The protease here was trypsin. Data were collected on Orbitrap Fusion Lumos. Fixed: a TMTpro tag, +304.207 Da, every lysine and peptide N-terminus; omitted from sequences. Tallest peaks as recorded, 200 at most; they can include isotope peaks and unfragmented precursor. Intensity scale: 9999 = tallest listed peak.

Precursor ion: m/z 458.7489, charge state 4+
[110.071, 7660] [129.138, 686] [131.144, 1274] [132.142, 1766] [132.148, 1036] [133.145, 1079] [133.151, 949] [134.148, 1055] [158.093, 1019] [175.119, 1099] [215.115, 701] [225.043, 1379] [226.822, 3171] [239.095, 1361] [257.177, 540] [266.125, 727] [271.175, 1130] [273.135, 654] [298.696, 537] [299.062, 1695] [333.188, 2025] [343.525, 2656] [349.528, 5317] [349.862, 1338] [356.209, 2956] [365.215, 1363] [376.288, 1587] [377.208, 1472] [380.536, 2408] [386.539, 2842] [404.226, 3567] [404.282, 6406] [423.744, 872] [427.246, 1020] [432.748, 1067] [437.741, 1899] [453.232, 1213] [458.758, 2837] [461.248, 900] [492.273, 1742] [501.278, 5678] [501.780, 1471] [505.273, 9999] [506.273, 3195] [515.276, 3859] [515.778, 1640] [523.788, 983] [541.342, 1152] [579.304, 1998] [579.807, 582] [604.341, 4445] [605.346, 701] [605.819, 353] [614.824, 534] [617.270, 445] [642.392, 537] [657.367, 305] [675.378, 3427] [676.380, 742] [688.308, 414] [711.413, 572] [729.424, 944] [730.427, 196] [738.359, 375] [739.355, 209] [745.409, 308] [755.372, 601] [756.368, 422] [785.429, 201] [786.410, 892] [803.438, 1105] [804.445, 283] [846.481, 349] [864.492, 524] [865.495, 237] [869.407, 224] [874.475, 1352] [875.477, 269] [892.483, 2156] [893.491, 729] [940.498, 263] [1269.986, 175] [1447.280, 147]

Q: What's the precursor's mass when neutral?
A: 1830.966 Da, calculated as (m/z − 1.00728) × 4.

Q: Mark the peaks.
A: 175.12 y_1 +R, 333.19 y_3 +TG, 404.23 y_4 +A, 505.27 y_5 +T, 604.34 y_6 +V, 675.38 y_7 +A, 803.44 y_8 +Q, 940.50 y_9 +H, 404.28 b_1 +V, 541.34 b_2 +H, 271.18 b_2^2, 642.39 b_3 +T, 729.42 b_4 +S, 365.22 b_4^2, 892.48 b_5 +Y, 515.28 b_6^2 +H, 579.30 b_7^2 +Q, 386.54 b_7^3, 614.82 b_8^2 +A, 158.09 y_1-17, 215.12 y_2-17, 657.37 y_7-18, 785.43 y_8-18, 786.41 y_8-17, 711.41 b_4-18, 356.21 b_4-18^2, 874.48 b_5-18, 437.74 b_5-18^2, 605.82 b_8-18^2, 376.29 a_1, 864.49 a_5, 266.13 int. HQ, 110.07 imm H, 129.14 reporter ion, 131.14 reporter ion, 132.14 reporter ion, 132.15 reporter ion, 133.15 reporter ion, 133.15 reporter ion, 134.15 reporter ion, 506.27 y_5 isotope, 515.78 b_6^2 isotope, 579.81 b_7^2 isotope, 605.35 y_6 isotope, 676.38 y_7 isotope, 730.43 b_4 isotope, 804.45 y_8 isotope, 865.50 a_5 isotope, 875.48 b_5-18 isotope, 893.49 b_5 isotope

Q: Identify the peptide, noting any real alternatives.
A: VHTSYHQAVTATGR
P(correct): 99%

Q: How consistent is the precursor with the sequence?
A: Theoretical m/z = 458.7488, thus error = +0.2 ppm.

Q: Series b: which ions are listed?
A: b1, b2, b3, b4, b5, b6, b7 and b8.